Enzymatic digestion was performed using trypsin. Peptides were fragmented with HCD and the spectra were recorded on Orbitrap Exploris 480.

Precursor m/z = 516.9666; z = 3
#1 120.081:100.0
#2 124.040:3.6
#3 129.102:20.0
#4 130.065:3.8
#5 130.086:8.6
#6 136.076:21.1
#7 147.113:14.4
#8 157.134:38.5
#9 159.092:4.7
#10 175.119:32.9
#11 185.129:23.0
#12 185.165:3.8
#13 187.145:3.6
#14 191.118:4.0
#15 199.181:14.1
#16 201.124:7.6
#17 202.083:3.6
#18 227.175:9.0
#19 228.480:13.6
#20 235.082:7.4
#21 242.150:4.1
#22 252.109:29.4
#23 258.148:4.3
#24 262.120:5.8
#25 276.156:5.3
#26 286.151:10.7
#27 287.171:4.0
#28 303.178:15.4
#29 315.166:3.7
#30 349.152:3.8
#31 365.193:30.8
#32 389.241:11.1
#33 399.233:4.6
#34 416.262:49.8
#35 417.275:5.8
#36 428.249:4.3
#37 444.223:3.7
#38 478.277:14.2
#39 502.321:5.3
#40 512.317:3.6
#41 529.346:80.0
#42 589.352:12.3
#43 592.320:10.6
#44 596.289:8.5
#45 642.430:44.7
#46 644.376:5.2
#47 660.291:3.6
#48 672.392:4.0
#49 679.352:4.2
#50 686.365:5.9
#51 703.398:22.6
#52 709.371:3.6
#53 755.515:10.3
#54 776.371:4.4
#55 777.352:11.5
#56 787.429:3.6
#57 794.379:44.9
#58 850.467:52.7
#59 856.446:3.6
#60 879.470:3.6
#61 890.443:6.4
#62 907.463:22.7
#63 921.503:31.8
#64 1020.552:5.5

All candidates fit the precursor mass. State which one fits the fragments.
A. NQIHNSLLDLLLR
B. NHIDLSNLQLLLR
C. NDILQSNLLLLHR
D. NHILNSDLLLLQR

D.

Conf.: 99%
Labelled peaks:
y1	175.119
y2	303.178
y3	416.262
y4	529.346
y5	642.430
y6	755.515
b2	252.109
b3	365.193
b4	478.277
b5	592.320
b6	679.352
b7	794.379
b8	907.463
b9	1020.552
y2-NH3	286.151
y3-NH3	399.233
y4-NH3	512.317
b2-NH3	235.082
b7-H2O	776.371
b7-NH3	777.352
b8-NH3	890.443
a8	879.470
internal IL-CO	199.181
internal NS	202.083
internal IL	227.175
internal LQ	242.150
internal LNS	315.166
internal ILNS	428.249
Looks chimeric with: LAFNSLLEK, 2+, precursor 517.80. Ions: y1 147.113, b2 185.129, y2 276.156, y3 389.241, y4 502.321, y5 589.352, y6 703.398, y7 850.467, y8 921.503